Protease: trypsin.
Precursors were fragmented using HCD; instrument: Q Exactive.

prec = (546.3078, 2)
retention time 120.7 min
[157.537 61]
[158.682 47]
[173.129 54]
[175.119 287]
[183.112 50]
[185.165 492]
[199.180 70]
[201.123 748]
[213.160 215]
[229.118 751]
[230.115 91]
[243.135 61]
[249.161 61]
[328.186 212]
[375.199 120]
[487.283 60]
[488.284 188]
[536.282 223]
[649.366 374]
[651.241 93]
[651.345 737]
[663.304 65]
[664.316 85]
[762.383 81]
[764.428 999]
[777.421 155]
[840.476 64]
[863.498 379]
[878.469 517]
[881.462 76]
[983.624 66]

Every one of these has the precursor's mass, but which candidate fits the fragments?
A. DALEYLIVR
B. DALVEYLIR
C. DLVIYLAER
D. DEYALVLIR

C, sequence DLVIYLAER.

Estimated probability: 0.99
Fragment ions:
175.119: y1
185.165: int LV-CO
201.123: a2
213.160: int LV
229.118: b2
328.186: b3
375.199: y3
488.284: y4
651.345: y5
764.428: y6
863.498: y7